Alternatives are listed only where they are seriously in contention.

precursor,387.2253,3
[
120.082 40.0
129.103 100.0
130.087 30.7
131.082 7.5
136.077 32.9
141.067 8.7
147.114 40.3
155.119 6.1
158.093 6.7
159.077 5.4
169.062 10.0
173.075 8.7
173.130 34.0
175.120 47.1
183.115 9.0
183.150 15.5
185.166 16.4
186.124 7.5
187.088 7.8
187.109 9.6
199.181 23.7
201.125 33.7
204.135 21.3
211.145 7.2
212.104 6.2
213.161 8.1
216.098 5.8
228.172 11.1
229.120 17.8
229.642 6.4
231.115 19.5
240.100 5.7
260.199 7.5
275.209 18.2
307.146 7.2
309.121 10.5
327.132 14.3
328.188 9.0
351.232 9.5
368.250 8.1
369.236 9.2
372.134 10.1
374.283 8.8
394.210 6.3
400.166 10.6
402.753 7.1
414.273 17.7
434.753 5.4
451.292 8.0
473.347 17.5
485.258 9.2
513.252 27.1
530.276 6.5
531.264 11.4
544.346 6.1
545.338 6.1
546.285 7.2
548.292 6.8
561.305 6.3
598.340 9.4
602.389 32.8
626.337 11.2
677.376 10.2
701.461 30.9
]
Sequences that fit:
- YKPPIM(ox)PIGK (99%)
Molecular formula: C55H90N12O13S
Calculated mass: 1158.6471 Da
Mass error: +6.0 ppm
Cleavages seen: 5 of 9
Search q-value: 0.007
Organism: Arabidopsis thaliana
Neutral mass: 1158.654 Da
Fragment matches:
  129.103 y1-H2O
  130.087 y1-NH3
  136.077 imm. Y
  147.114 y1
  186.124 y2-H2O
  187.109 y2-NH3
  204.135 y2
  402.753 y8-CH4SO++
  414.273 y4
  434.753 y8++
  561.305 y5

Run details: The specimen is from Arabidopsis thaliana. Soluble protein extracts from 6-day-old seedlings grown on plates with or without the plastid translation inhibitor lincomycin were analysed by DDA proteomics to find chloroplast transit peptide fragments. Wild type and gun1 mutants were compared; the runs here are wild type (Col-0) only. Conditions of this sample: strain: Col-0; genotype: wild type; material: seedlings (cotyledons); treatment: lincomycin; time: 6 days after sowing; extract: soluble protein fraction. Proteolytic enzyme: trypsin. Acquisition instrument: Q Exactive.